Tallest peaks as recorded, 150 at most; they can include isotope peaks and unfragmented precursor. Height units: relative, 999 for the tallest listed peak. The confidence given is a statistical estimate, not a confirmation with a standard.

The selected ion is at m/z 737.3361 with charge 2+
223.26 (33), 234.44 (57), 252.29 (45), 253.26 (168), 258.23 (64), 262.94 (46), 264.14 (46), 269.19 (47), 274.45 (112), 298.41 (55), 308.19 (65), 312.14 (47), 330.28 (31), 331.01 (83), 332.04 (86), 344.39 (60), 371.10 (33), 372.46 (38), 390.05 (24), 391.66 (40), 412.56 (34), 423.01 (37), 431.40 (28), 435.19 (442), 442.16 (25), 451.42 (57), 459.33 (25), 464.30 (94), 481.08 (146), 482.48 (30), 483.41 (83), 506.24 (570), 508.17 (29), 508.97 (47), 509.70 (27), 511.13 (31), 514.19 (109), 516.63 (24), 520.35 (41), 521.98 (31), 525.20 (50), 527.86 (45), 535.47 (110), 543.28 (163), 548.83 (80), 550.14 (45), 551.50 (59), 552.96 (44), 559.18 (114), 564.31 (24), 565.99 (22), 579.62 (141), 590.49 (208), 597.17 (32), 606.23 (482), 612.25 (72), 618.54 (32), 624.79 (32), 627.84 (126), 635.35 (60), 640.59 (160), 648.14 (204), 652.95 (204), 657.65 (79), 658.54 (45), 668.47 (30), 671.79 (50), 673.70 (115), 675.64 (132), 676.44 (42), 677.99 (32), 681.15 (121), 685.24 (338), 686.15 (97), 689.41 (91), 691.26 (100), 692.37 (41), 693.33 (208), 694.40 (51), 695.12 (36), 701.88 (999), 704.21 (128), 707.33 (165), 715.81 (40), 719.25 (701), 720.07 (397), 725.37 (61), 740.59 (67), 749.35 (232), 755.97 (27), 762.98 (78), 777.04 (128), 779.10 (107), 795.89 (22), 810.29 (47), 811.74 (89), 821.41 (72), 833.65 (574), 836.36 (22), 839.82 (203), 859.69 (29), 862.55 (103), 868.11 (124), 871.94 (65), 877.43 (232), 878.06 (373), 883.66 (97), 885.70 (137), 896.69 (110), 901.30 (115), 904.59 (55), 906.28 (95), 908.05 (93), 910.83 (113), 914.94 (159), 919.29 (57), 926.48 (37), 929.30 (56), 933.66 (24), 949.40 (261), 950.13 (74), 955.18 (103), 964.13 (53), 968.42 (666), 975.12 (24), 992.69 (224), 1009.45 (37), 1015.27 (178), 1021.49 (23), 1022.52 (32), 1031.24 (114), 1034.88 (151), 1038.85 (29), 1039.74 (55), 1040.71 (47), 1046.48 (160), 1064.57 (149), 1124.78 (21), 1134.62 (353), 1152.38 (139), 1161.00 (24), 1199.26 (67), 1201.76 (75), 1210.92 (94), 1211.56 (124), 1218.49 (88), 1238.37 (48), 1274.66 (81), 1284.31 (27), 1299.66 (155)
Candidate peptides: {"DFFDSLNEAIM[+15.9949]R": "99%"}
Molecular formula: C64H96N16O22S; Error: -2.0 ppm; Intensity explained: 23%; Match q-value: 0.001
Fragment assignments: y3 435.19 | y4 506.24 | b4 525.20 | y10²⁺ 606.23 | b5 612.25 | y5 635.35 | b6-H2O 707.33 | b6 725.37 | y6 749.35 | b7-H2O 821.41 | y7 862.55 | y8 949.40 | b8 968.42 | b9-H2O 1021.49 | y9-H2O 1046.48 | y9 1064.57 | b10 1152.38 | y10 1211.56 | b11 1299.66

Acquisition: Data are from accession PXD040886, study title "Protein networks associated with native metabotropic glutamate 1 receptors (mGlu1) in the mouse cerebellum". Species: Mus musculus. Enzyme used for proteolysis: trypsin. Fragmentation by CID; spectra measured on LTQ Orbitrap. Fragment masses are of low resolution, good to about 0.5 m/z.